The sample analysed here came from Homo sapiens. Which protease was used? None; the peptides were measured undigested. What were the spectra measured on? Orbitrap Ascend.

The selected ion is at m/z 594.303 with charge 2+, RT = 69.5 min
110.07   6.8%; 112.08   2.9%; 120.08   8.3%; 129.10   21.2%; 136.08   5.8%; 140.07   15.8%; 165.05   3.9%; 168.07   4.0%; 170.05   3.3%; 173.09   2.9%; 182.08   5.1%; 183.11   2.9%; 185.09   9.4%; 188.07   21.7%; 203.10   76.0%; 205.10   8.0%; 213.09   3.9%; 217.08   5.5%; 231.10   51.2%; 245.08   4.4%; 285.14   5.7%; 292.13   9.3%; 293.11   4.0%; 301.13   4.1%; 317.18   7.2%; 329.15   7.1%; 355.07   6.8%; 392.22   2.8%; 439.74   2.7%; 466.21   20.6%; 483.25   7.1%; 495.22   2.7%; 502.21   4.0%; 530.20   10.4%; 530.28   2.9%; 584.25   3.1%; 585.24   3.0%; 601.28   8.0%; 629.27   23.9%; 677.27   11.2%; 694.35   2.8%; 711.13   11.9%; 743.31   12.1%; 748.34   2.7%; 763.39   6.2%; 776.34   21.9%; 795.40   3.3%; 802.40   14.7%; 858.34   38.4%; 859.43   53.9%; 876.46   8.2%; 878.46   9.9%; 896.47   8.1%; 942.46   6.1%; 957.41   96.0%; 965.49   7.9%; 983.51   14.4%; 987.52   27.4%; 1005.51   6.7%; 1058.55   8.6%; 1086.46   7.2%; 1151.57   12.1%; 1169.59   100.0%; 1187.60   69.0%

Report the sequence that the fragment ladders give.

Neutral mass 1186.591 Da (precursor m/z 594.303, 2+).

y ladder, read from the C-terminal end, beginning with water plus a proton (19.018):
y1 205.10: +186.08 = W
y2 292.13: +87.03 = S
y(n) 802.40: +510.27 = an unresolved gap
y(n) 859.43: +57.03 = G
y(n) 987.52: +128.09 = K
y(n) 1058.55: +71.03 = A
Going from the last y ion to the whole peptide (MH+): 129.05 = E

Beginning at a proton (1.007), read the b ions from the N-terminus:
b(n) 483.25: +482.24 = an unresolved gap
b(n) 896.47: +413.22 = an unresolved gap
b(n) 983.51: +87.04 = S
From the last b ion to the whole peptide (MH+ - H2O): 186.08 = W

Between the cleavages of b 483.25 and y 802.40, by the precursor mass: 97.04 = P

From these steps alone: EAKGP[413.22 Da]SW.

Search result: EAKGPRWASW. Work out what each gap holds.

RWA weighs 413.218, for the gap of 413.22.
The whole peptide comes to 1186.588 Da, against 1186.591 measured.

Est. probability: 99%
Peak identities: 205.10 is y1, 292.13 is y2, 802.40 is y6, 859.43 is y7, 987.52 is y8, 1058.55 is y9, 483.25 is b5, 896.47 is b8, 983.51 is b9, 878.46 is b8-H2O, 439.74 is b8-H2O++, 965.49 is b9-H2O, 173.09 is a2, 1187.60 is p
Looks chimeric with: TEVDNYHFY (2+), giving 182.08 is y1, 231.10 is b2, 329.15 is y2, 466.21 is y3, 629.27 is y4, 743.31 is y5, 858.34 is y6, 957.41 is y7, 1086.46 is y8